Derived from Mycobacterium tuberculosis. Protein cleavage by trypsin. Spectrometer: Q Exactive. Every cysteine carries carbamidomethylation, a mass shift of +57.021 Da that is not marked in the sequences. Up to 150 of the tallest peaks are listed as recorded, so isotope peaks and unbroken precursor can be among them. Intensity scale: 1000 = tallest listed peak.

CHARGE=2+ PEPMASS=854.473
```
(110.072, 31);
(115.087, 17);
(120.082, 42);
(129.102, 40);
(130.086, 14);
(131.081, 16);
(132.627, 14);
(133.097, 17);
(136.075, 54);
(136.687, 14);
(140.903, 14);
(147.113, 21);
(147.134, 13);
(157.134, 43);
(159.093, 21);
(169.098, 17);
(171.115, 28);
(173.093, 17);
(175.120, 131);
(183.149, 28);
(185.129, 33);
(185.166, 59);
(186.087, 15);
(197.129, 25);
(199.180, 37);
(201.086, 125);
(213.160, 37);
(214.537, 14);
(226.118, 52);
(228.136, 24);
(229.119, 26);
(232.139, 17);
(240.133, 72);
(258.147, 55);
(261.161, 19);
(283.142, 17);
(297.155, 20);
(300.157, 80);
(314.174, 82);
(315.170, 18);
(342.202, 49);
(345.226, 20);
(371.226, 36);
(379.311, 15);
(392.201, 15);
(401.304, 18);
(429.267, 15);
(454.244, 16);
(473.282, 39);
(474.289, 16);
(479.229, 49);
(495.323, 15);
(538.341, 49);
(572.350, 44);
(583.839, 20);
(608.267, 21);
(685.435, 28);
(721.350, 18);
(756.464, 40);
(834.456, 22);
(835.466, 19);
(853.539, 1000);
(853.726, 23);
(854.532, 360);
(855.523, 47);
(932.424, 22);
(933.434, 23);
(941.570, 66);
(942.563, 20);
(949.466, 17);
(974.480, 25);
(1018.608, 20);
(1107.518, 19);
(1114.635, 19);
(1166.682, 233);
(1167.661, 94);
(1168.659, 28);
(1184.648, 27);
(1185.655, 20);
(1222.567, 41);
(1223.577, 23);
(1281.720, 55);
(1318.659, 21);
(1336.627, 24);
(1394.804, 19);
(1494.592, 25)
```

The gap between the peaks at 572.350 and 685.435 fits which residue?
That is a gap of 113.085, so it matches leucine or isoleucine (L/I) (residue mass 113.084).

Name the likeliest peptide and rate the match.
AEILDPQGQAIVGALGR (prob. 99%)

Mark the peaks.
y1 = 175.12; y2 = 232.14; y3 = 345.23; y5 = 473.28; y6 = 572.35; y7 = 685.44; y8 = 756.46; y10 = 941.57; y12 = 1166.68; y12++ = 583.84; y14 = 1394.80; b2 = 201.09; b3 = 314.17; a2 = 173.09; VGA internal = 228.14; PQG internal = 283.14; ILD internal = 342.20; y5 M+1 = 474.29

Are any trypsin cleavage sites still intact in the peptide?
None.

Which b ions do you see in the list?
b2 and b3.

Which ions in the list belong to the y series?
y1, y2, y3, y5, y6, y7, y8, y10, y12 and y14.